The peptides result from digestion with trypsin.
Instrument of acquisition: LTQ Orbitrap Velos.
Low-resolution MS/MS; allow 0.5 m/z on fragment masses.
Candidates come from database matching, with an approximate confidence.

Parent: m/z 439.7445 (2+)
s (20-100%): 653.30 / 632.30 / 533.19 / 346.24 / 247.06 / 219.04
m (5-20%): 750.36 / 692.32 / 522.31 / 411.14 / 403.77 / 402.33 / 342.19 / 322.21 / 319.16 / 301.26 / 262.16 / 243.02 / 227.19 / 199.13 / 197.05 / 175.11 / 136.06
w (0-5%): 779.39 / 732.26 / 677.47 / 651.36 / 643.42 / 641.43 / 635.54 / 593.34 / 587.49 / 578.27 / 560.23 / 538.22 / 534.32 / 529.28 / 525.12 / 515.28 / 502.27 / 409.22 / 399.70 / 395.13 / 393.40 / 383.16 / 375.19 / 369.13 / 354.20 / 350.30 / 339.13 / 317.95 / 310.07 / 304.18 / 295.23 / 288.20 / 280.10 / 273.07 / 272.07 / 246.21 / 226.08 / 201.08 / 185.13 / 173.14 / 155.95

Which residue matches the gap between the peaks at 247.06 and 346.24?
The separation is 99.18, consistent with valine (V) at residue mass 99.07.

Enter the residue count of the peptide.
8 residues long.

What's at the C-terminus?
R, that is, arginine.

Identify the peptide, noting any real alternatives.
VFVVDGSR
How sure: 0.99
Close rivals: none in contention

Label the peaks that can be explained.
* 175.11 = y(1)+
* 219.04 = a(2)+
* 247.06 = b(2)+
* 262.16 = y(2)+
* 319.16 = y(3)+
* 346.24 = b(3)+
* 515.28 = y(5)-H2O+
* 533.19 = y(5)+
* 534.32 = y(5)+ isotope
* 560.23 = b(5)+
* 632.30 = y(6)+
* 779.39 = y(7)+

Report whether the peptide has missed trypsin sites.
It has none.

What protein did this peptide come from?
CAAX prenyl protease (LdCL_270005300, A0A3S7X0A9), residues 238 to 245; the same sequence is also encoded elsewhere (other genes: 1).

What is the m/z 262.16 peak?
Identity of m/z 262.16: y(2)+ - the last 2 residues (SR), charge 1+.